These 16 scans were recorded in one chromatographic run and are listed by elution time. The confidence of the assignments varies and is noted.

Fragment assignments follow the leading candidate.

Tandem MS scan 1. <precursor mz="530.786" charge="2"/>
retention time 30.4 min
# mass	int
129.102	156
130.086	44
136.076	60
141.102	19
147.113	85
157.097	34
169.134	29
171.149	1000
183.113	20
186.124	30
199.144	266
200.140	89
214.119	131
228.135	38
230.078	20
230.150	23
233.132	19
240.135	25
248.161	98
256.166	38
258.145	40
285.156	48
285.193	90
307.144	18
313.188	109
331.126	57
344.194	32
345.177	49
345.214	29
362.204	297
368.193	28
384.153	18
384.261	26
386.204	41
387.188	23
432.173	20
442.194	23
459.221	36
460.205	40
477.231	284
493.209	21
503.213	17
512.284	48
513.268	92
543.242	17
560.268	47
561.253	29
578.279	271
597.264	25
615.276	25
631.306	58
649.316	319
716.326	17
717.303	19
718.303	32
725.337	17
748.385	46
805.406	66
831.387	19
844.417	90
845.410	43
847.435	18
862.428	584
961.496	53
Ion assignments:
  147.113 y1
  248.161 y2
  362.204 y3
  477.231 y4
  578.279 y5
  649.316 y6
  748.385 y7
  805.406 y8
  862.428 y9
  961.496 y10
  199.144 b2
  256.166 b3
  313.188 b4
  129.102 y1-H2O
  130.086 y1-NH3
  230.150 y2-H2O
  344.194 y3-H2O
  345.177 y3-NH3
  459.221 y4-H2O
  460.205 y4-NH3
  560.268 y5-H2O
  561.253 y5-NH3
  631.306 y6-H2O
  844.417 y9-H2O
  171.149 a2
  285.193 a4
  157.097 VG internal
  214.119 VGG internal
  228.135 GVA internal
  230.078 N[+0.9840]N internal
  285.156 GGVA internal
  331.126 TN[+0.9840]N internal
  387.188 VATN[+0.9840] internal
  432.173 TN[+0.9840]NT internal
Call: VVGGVATN[+0.9840]NTK - 0.98
PTMs: deamidation on N8
Elemental formula: C44H77N13O17
Intensity explained: 83%
Cleavages seen: 10 of 10
From protein: Outer membrane protein, OMP85 family (HMPREF0397_1768, D5REY3)
Protein positions: 575-585
Neutral mass: 1059.557 Da
Order not shown by the fragments: none

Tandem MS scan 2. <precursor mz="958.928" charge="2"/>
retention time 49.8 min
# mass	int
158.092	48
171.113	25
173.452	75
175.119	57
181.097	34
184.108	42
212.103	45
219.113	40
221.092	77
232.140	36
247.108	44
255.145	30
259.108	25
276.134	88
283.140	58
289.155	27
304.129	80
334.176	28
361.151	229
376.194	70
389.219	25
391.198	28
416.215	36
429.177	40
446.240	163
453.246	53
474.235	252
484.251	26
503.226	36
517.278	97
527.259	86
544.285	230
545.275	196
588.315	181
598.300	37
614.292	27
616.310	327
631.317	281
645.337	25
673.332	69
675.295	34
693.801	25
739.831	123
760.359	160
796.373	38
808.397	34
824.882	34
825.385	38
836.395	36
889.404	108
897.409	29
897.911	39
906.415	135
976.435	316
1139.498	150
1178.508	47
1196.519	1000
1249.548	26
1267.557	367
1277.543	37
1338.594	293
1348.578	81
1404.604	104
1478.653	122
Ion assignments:
  175.119 y1
  232.140 y2
  376.194 y4
  544.285 y6
  631.317 y7
  760.359 y8
  889.404 y9
  976.435 y10
  1139.498 y11
  1196.519 y12
  1267.557 y13
  1338.594 y14
  221.092 b2
  334.176 b3
  391.198 b4
  158.092 y1-NH3
  527.259 y6-NH3
  614.292 y7-NH3
  1178.508 y12-H2O
  1249.548 y13-H2O
  171.113 GI internal
Call: YGIGM[+57.0215]AAGYSEESPAGSGR - 0.40 or [+57.0215]-YGIGMAAGYSEESPAGSGR - 0.25
Same sequence; the site is what is uncertain.
Neutral mass: 1915.841 Da

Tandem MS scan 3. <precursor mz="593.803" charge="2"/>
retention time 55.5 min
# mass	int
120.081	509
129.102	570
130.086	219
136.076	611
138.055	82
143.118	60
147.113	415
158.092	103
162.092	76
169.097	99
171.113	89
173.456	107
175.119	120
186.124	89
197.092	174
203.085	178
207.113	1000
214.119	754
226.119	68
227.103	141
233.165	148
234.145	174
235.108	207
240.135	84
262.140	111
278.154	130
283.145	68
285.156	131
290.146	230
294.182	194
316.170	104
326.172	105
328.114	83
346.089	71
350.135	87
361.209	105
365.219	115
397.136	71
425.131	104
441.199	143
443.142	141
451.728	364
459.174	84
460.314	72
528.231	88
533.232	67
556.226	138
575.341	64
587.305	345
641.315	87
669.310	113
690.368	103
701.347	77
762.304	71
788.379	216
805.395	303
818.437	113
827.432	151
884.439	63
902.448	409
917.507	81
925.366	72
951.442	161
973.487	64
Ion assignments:
  147.113 y1
  234.145 y2
  460.314 y4
  575.341 y5
  690.368 y6
  805.395 y7
  902.448 y8
  451.728 y8++
  973.487 y9
  214.119 b2
  285.156 b3
  129.102 y1-H2O
  130.086 y1-NH3
  884.439 y8-H2O
  197.092 b2-NH3
  186.124 a2
  328.114 PN[+0.9840]D internal
  346.089 N[+0.9840]DD internal
  443.142 PN[+0.9840]DD internal
  459.174 N[+0.9840]DDL internal
  556.226 PN[+0.9840]DDL internal
  669.310 PN[+0.9840]DDLI internal
Call: VNAPN[+0.9840]DDLISK - 0.99
PTMs: deamidation on N5
Elemental formula: C50H83N13O20
Intensity explained: 40%
Cleavages seen: 8 of 10
From protein: Uncharacterized protein (HMPREF0397_0245, D5RAL0)
Protein positions: 62-72
Neutral mass: 1185.591 Da
Order not shown by the fragments: V1-N2

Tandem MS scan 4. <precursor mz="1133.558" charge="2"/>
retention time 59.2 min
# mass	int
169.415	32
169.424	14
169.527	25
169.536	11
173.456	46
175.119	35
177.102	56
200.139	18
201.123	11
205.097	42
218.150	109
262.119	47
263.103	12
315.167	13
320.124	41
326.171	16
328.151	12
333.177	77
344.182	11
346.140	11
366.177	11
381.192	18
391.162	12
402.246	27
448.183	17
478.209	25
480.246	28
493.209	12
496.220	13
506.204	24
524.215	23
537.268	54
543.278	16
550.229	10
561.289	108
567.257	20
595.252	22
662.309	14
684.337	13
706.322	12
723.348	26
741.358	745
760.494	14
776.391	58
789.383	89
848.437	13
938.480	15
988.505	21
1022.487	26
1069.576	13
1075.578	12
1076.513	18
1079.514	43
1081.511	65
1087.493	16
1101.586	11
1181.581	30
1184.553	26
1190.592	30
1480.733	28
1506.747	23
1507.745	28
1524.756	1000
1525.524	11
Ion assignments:
  776.391 y6
  262.119 b2
Call: FNLTGN[+0.9840]VEGDIKSGGTAFYFK - 0.25 or FN[+0.9840]LTGNVEGDIKSGGTAFYFK - 0.15 or FNLTGNVEGDIKSGGTAFYFK via the M+1 peak - 0.10
A deamidated peptide is hard to tell from a heavier isotope of the unmodified one.
Neutral mass: 2265.101 Da

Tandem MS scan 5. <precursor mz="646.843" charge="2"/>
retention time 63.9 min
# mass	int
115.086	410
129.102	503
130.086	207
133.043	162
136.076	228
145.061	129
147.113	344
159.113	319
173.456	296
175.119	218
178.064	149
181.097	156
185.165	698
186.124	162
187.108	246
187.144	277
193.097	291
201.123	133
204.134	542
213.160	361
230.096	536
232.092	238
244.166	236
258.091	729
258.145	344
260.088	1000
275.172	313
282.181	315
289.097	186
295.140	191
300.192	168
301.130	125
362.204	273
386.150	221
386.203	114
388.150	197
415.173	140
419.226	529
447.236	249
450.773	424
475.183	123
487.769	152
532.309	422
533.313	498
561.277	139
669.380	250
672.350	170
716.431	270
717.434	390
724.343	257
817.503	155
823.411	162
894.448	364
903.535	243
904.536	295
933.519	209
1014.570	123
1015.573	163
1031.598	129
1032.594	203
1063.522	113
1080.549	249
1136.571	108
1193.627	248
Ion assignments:
  147.113 y1
  244.166 y2
  933.519 y8
  1032.594 y9
  145.061 b2
  260.088 b3
  129.102 y1-H2O
  130.086 y1-NH3
  232.092 a3
  136.076 Imm-Y
Call: SGDVPGPFKYPK via the M+1 peak - 0.50
Neutral mass: 1291.671 Da (M+1 peak)

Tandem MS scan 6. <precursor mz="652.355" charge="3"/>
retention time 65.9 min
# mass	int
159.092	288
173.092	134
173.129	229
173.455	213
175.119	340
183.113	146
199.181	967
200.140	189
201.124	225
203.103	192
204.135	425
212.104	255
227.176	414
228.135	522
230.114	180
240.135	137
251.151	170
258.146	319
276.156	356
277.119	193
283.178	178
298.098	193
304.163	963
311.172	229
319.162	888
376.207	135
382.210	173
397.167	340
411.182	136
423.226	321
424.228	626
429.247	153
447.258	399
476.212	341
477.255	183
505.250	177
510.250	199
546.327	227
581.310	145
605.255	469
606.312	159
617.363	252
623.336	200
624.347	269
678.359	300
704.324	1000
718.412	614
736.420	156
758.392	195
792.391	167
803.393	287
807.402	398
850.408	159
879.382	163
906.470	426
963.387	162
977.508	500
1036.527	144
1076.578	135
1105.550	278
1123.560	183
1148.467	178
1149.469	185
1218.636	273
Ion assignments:
  204.135 y2
  319.162 y3
  447.258 y4
  546.327 y5
  617.363 y6
  718.412 y7
  581.310 y12++
  1218.636 y13
  227.176 b2
  623.336 b5
  736.420 b6
  1036.527 b10
  1123.560 b11
  429.247 y4-H2O
  510.250 b10-NH3++
  1105.550 b11-H2O
  199.181 a2
  397.167 VC[+57.0215]H internal
  411.182 C[+57.0215]HL internal
Call: IIVC[+57.0215]HLGN[+0.9840]GASITAVKDGK via the M+1 peak - 0.90
PTMs: carbamidomethylation on C4 and deamidation on N8
Elemental formula: C84H144N24O27S
Intensity explained: 33%
Cleavages seen: 12 of 18
From protein: Acetate kinase (ackA, Q8RED7)
Protein positions: 204-222
Neutral mass: 1954.043 Da (M+1 peak)
Order not shown by the fragments: V3-H5, N8-A10, G18-K19

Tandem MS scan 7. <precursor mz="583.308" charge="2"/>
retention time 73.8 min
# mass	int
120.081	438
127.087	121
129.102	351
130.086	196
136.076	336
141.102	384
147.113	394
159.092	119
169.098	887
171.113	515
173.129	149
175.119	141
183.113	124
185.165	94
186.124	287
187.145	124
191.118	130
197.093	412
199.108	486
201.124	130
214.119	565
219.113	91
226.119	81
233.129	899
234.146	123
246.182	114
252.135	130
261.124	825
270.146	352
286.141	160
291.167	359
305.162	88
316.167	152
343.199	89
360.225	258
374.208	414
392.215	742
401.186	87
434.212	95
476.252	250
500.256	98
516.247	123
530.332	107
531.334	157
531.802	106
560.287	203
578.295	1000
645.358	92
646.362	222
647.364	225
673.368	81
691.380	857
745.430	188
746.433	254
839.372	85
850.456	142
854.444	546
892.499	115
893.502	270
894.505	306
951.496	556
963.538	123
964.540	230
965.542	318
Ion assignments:
  147.113 y1
  234.146 y2
  291.167 y3
  392.215 y4
  578.295 y5
  691.380 y6
  854.444 y7
  951.496 y8
  476.252 y8++
  214.119 b2
  129.102 y1-H2O
  130.086 y1-NH3
  374.208 y4-H2O
  560.287 y5-H2O
  673.368 y6-H2O
  197.093 b2-NH3
  186.124 a2
  233.129 PY-CO internal
  261.124 PY internal
  136.076 Imm-Y
  159.092 Imm-W
Call: VNPYIWTGSK via the M+1 peak - 0.99
PTMs: none
Elemental formula: C55H81N13O15
Intensity explained: 53%
Cleavages seen: 8 of 9
From protein: ABC transporter, substrate-binding protein (HMPREF0397_1683, D5REP8)
Protein positions: 145-154
Neutral mass: 1164.601 Da (M+1 peak)
Order not shown by the fragments: V1-N2

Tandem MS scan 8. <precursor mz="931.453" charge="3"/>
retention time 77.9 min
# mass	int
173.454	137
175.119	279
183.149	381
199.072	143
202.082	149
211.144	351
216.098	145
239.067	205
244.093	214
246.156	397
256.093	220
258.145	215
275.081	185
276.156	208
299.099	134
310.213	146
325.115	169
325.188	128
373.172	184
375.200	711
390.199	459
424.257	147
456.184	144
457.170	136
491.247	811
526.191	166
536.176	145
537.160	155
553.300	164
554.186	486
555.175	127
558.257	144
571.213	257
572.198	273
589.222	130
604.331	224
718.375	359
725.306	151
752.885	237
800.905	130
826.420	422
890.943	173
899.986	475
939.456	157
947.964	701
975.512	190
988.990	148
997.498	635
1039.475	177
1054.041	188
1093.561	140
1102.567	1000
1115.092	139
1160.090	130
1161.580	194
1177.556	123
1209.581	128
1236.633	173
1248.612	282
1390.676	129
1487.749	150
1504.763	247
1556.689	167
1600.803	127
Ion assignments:
  276.156 y2
  390.199 y3
  491.247 y4
  604.331 y5
  718.375 y6
  975.512 y9
  1161.580 y11
  1248.612 y12
  1504.763 y15
  752.885 y15++
  826.420 y16++
  890.943 y17++
  947.964 y18++
  997.498 y19++
  1054.041 y20++
  1102.567 y21++
  589.222 b6
  258.145 y2-H2O
  373.172 y3-NH3
  1487.749 y15-NH3
  939.456 y18-NH3++
  988.990 y19-NH3++
  1093.561 y21-H2O++
  256.093 b3-H2O
  457.170 b5-H2O
  571.213 b6-H2O
  572.198 b6-NH3
  183.149 PI-CO internal
  202.082 SN internal
  211.144 PI internal
  216.098 TN internal
  244.093 NE internal
  310.213 PIV internal
  325.188 NPI internal
  424.257 NPIV internal
  553.300 PIVNE internal
Call: EGSSNNPIVNEFGGK[+14.0157]SGEGTVNITNEK - 0.85
PTMs: methylation on K15
Elemental formula: C116H186N34O46
Intensity explained: 64%
Cleavages seen: 15 of 26
From protein: Outer membrane autotransporter barrel domain protein (HMPREF0397_1639, D5REK4)
Protein positions: 1112-1138
Neutral mass: 2791.337 Da
Order not shown by the fragments: E1-N6, G13-K15, G17-E18, G19-V21, E26-K27

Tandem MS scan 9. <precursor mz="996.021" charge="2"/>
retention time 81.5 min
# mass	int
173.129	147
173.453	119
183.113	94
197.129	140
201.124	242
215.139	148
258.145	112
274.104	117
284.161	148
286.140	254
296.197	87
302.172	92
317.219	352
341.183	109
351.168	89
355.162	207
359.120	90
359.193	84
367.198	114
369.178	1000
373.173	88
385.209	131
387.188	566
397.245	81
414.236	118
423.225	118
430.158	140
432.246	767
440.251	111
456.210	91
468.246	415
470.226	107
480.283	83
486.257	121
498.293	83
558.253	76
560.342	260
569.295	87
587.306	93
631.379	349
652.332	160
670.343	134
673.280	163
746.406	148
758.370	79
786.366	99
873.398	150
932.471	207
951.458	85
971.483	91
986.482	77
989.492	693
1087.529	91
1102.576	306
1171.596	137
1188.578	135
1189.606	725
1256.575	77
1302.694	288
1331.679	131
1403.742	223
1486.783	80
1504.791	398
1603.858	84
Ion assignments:
  317.219 y3
  432.246 y4
  560.342 y5
  631.379 y6
  746.406 y7
  932.471 y9
  989.492 y10
  1102.576 y11
  1189.606 y12
  1302.694 y13
  1403.742 y14
  1504.791 y15
  1603.858 y16
  286.140 b3
  387.188 b4
  486.257 b5
  587.306 b6
  414.236 y4-H2O
  971.483 y10-H2O
  1171.596 y12-H2O
  1486.783 y15-H2O
  369.178 b4-H2O
  468.246 b5-H2O
  569.295 b6-H2O
  670.343 b7-H2O
  258.145 a3
  359.193 a4
  173.129 TV-CO internal
  183.113 TV-H2O internal
  197.129 IT-H2O internal
  201.124 TV internal
  215.139 IT internal
  284.161 TVT-H2O internal
  302.172 TVT internal
  359.120 GGED internal
Call: GDITVTTLSLGGEDAKN[+0.9840]GLK via the M+1 peak - 0.75
Neutral mass: 1990.027 Da (M+1 peak)

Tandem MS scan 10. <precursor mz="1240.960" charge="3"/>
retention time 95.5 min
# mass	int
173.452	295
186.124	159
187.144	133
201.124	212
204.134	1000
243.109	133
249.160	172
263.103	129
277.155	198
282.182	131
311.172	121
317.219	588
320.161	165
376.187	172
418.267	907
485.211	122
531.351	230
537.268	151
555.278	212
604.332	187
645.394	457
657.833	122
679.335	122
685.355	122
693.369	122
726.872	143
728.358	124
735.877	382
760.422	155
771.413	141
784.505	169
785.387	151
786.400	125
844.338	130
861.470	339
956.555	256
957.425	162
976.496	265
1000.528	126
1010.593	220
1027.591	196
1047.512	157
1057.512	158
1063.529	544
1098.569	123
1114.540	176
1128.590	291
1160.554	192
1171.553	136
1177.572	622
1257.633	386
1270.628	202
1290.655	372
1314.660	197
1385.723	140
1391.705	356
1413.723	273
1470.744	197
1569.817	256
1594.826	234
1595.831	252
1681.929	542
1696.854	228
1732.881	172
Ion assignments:
  204.134 y2
  317.219 y3
  418.267 y4
  531.351 y5
  645.394 y6
  760.422 y7
  861.470 y8
  976.496 y9
  1063.529 y10
  1177.572 y11
  1290.655 y12
  1391.705 y13
  201.124 b2
  1000.528 b10
  1128.590 b11
  1257.633 b12
  1314.660 b13
  657.833 b13++
  1413.723 b14
  1470.744 b15
  735.877 b15++
  1569.817 b16
  1732.881 b17
  186.124 y2-H2O
  1160.554 y11-NH3
  282.182 b3-H2O
  555.278 b6-H2O
  726.872 b15-H2O++
  1385.723 a14
  243.109 NQ internal
  249.160 YL-CO internal
  277.155 YL internal
  320.161 GVY internal
Call: ISVGDTLGDK[+14.0157]QEGVGVYLAGNNQTLNSDTDNLTIGK - 0.75 or ISVGDTLGD[+14.0157]KQEGVGVYLAGNNQTLNSDTDNLTIGK - 0.10
Same sequence; the site is what is uncertain.
From protein: Autotransporter beta-domain protein (HMPREF0397_1283, D5RDJ8)
Protein positions: 1539-1574
Neutral mass: 3719.858 Da

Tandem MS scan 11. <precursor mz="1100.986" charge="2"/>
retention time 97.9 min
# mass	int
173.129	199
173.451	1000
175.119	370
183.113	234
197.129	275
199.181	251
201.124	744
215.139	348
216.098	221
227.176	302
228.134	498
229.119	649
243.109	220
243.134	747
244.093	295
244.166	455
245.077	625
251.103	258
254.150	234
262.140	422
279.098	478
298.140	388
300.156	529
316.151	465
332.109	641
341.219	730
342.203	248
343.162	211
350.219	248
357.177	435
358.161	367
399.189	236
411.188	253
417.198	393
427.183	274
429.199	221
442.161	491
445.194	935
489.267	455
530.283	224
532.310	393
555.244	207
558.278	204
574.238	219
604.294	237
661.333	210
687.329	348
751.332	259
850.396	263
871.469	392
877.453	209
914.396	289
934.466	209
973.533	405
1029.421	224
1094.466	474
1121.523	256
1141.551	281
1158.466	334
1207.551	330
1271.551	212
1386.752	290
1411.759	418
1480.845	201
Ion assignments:
  262.140 y2
  489.267 y4
  604.294 y5
  751.332 y6
  914.396 y7
  1029.421 y8
  1158.466 y9
  1271.551 y10
  201.124 b2
  316.151 b3
  445.194 b4
  558.278 b5
  687.329 y6-CH4SO
  850.396 y7-CH4SO
  1094.466 y9-CH4SO
  1207.551 y10-CH4SO
  183.113 b2-H2O
  298.140 b3-H2O
  427.183 b4-H2O
  173.129 a2
  417.198 a4
  530.283 a5
  332.109 SDE internal
  343.162 DNL internal
  357.177 IEN internal
  358.161 DEI internal
Call: LSDEIENQIEDYM[+15.9949]DNLDK via the M+1 peak - 0.98
PTMs: oxidation on M13
Elemental formula: C91H142N22O39S
Intensity explained: 41%
Cleavages seen: 12 of 17
From protein: Phosphoglucosamine mutase (glmM, Q8R6A7)
Protein positions: 122-139
Neutral mass: 2199.957 Da (M+1 peak)
Order not shown by the fragments: L1-S2, E6-Q8, N15-L16, D17-K18

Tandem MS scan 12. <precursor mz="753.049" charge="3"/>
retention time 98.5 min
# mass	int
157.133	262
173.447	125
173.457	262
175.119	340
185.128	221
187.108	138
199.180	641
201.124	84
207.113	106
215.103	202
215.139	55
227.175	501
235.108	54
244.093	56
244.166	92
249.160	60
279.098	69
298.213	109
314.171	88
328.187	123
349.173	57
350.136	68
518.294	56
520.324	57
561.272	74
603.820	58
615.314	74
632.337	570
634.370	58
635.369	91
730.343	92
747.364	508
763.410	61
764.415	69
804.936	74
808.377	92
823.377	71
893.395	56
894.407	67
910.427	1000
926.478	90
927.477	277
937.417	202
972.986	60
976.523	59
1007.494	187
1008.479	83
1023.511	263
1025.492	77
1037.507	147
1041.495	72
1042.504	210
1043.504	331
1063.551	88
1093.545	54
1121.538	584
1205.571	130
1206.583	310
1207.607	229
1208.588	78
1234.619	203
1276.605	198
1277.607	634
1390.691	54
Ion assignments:
  175.119 y1
  518.294 y4
  632.337 y5
  747.364 y6
  910.427 y7
  1023.511 y8
  185.128 b2
  314.171 b3
  1007.494 b8
  1121.538 b9
  561.272 b9++
  1234.619 b10
  615.314 y5-NH3
  730.343 y6-NH3
  893.395 y7-NH3
  157.133 a2
  1093.545 a9
Call: LAEFNRFENIIYN[+0.9840]NTLER - 0.98
PTMs: deamidation on N13
Elemental formula: C101H153N27O32
Intensity explained: 40%
Cleavages seen: 10 of 17
From protein: Organic solvent tolerance protein OstA (HMPREF0397_0253, D5RAL8)
Protein positions: 567-584
Neutral mass: 2256.125 Da
Order not shown by the fragments: L1-A2, F4-E8, T15-E17

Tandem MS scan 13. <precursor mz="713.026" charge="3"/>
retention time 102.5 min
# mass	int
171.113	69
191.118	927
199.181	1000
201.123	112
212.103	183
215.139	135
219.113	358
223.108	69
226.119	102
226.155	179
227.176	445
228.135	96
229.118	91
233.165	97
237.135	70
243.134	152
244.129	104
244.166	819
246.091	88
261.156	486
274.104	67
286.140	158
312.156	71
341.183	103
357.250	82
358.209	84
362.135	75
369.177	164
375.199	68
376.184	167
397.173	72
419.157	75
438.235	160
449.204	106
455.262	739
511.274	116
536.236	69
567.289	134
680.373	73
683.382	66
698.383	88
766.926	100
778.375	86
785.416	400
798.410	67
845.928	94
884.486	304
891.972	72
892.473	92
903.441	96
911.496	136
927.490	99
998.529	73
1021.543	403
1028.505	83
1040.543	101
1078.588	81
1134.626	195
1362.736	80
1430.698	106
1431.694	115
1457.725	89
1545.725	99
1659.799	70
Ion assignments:
  261.156 y2
  376.184 y3
  845.928 y14++
  903.441 y15++
  219.113 b2
  244.129 y2-NH3
  191.118 a2
Call: AFLDGIDRIQIENFEN[+0.9840]NK - 0.50
Neutral mass: 2136.056 Da

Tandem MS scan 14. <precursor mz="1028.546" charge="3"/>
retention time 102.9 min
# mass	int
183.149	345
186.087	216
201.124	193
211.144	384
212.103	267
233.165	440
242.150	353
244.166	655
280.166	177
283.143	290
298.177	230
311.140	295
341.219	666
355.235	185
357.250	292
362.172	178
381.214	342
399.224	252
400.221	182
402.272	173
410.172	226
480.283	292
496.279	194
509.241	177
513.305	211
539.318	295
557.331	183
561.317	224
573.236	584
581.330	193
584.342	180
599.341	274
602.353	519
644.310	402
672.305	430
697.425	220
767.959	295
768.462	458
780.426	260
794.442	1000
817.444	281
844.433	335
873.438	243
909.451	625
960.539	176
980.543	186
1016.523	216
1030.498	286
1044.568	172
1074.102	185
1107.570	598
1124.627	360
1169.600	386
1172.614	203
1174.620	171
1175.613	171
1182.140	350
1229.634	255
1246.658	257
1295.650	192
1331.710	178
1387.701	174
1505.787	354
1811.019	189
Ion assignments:
  244.166 y2
  341.219 y3
  539.318 y5
  794.442 y8
  1107.570 y11
  1295.650 y13
  1505.787 y15
  298.177 b3
  399.224 b4
  599.341 b6
  280.166 b3-H2O
  381.214 b4-H2O
  480.283 b5-H2O
  581.330 b6-H2O
  496.279 PPSIT internal
Call: SPITVTPPSITVNAVTPLSTPTDPSAPTPPK - 0.90
PTMs: none
Elemental formula: C138H227N33O46
Intensity explained: 30%
Cleavages seen: 10 of 30
From protein: Autotransporter domain-containing protein (HMPREF0397_1624, D5REI9)
Protein positions: 90-120
Neutral mass: 3082.616 Da
Order not shown by the fragments: S1-I3, V5-T6, P7-T16, P17-L18, S19-T20, P21-D23, P24-A26, P27-T28, P30-K31

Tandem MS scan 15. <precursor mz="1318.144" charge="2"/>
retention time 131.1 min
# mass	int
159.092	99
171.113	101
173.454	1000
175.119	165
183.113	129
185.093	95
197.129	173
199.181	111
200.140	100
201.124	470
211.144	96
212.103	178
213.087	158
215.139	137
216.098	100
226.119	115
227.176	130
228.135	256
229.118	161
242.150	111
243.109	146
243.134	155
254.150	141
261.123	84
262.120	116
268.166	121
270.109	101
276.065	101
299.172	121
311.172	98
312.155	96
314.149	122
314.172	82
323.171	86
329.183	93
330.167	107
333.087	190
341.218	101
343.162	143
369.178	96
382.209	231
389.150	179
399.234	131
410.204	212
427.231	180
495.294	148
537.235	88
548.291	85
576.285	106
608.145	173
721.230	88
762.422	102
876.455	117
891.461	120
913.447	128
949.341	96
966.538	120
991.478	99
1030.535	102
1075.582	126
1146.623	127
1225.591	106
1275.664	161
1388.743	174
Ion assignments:
  876.455 y8
  991.478 y9
  314.149 b4
  427.231 b5
  410.204 b5-NH3
  399.234 a5
  159.092 Imm-W
Call: AGANIINDIWGLQYDN[+0.9840]GEMAELVK - 0.45
Neutral mass: 2634.273 Da

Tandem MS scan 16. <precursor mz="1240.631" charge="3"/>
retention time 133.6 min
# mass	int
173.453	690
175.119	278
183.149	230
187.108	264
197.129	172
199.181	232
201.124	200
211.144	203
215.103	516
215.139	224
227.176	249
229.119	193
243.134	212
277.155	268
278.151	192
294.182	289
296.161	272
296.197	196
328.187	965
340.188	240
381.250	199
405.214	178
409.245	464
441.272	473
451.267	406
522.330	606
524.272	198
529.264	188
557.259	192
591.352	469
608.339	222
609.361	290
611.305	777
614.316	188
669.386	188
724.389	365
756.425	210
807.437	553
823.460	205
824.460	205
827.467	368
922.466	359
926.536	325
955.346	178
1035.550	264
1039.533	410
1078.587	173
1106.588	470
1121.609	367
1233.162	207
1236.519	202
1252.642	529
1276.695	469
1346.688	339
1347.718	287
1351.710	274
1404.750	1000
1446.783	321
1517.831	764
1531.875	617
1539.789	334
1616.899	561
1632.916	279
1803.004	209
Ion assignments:
  294.182 y2
  524.272 y4
  611.305 y5
  724.389 y6
  823.460 y7
  1039.533 y9
  1252.642 y11
  1351.710 y12
  1539.789 y14
  1233.162 y23++
  955.346 b9
  277.155 y2-NH3
  405.214 y3-H2O
  1236.519 b12-H2O
  278.151 PPT-H2O internal
  296.161 PPT internal
  328.187 DVI internal
  409.245 PPTL internal
  522.330 PPTLI internal
  609.361 PPTLIS internal
  824.460 y7 13C
Call: DSMSGTFNDISVPPTLISFAVSTVNVTDVISTEFK via the M+1 peak - 0.90
PTMs: none
Elemental formula: C165H260N38O57S
Intensity explained: 34%
Cleavages seen: 11 of 34
From protein: Phosphoribosylformylglycinamidine synthase (purL, D5RA32)
Protein positions: 788-822
Neutral mass: 3718.871 Da (M+1 peak)
Order not shown by the fragments: D1-D9, I10-V12, P13-V21, S22-T23, N25-V26, T27-D28, T32-E33, F34-K35

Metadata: Taxonomy: Fusobacterium nucleatum subsp. nucleatum ATCC 23726. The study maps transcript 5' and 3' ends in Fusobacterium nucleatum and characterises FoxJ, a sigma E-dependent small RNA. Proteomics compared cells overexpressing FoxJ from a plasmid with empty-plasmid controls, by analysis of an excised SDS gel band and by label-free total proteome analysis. Recorded for this sample: strain: ATCC 23726; material: cells; genome: NZ_CP028109.1. Protease: trypsin. The instrument was Orbitrap Fusion, and the fragmentation method was HCD.